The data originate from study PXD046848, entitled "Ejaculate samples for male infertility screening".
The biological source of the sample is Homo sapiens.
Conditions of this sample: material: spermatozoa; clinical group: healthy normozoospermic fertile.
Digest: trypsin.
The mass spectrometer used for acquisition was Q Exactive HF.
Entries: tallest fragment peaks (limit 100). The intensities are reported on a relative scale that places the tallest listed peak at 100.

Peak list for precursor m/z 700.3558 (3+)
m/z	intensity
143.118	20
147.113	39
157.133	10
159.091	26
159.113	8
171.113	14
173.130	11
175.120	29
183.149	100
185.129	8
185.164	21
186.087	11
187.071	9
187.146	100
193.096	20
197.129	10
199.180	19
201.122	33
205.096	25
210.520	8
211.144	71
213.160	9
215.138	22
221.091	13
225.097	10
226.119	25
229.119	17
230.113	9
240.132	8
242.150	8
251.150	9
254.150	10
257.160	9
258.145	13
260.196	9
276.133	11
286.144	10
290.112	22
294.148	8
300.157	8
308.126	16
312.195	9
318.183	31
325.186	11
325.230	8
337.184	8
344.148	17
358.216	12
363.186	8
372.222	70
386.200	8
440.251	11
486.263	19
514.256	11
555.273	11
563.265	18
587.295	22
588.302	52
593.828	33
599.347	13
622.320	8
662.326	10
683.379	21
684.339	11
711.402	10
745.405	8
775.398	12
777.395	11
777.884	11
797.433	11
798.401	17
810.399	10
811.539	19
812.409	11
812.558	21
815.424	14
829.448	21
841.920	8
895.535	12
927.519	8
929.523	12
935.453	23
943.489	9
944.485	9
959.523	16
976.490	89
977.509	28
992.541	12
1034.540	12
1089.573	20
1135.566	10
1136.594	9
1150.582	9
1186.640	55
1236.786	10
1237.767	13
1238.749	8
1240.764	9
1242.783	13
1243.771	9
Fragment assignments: 147.113 is y(1) | 798.401 is y(7) | 935.453 is y(8) | 1034.540 is y(9) | 1135.566 is y(10) | 777.395 is y(14)²⁺ | 841.920 is y(15)²⁺ | 976.490 is y(18)²⁺ | 205.096 is b(2) | 318.183 is b(3) | 257.160 is y(2)-H2O | 258.145 is y(2)-NH3
What it could be:
  FGIVEGLM[+15.9949]TTVHSYTATQK	99%
Chemical formula: C93H147N23O30S | Bonds covered: 10 of 18 | Taxon: Homo sapiens